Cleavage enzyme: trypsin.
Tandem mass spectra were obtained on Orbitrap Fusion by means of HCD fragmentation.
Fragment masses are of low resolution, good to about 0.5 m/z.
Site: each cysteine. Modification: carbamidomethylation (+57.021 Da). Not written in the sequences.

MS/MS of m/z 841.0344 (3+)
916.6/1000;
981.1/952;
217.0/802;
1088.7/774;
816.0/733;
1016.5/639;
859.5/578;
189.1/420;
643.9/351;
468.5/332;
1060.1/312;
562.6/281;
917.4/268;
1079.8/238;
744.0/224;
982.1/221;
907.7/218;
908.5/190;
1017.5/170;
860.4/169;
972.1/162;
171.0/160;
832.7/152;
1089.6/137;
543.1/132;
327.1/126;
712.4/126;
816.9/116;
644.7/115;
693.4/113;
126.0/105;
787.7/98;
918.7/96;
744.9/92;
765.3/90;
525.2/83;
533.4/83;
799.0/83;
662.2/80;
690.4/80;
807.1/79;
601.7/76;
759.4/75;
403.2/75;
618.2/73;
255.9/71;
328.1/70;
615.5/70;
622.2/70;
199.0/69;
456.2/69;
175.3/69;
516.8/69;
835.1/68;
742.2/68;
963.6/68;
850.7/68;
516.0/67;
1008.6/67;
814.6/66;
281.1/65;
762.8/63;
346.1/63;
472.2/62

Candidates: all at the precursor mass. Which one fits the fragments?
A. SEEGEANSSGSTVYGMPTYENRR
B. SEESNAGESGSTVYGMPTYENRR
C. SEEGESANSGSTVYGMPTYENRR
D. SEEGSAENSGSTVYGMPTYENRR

D (SEEGSAENSGSTVYGMPTYENRR).

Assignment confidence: firm, 99%
Explained peaks: 916.6 = y16^2 | 981.1 = y17^2 | 217.0 = b2 | 1088.7 = y20^2 | 816.0 = y14^2 | 1016.5 = y18^2 | 859.5 = y15^2 | 189.1 = a2 | 643.9 = y10^2 | 468.5 = y7^2 | 1060.1 = y19^2 | 744.0 = y12^2 | 972.1 = y17-H2O^2 | 543.1 = b6-H2O | 693.4 = y11^2 | 787.7 = y13^2 | 662.2 = a7 | 690.4 = b7 | 403.2 = b4 | 618.2 = b13^2 | 199.0 = b2-H2O | 175.3 = y1 | 835.1 = parent-H2O^3 | 346.1 = b3 | 472.2 = b5-H2O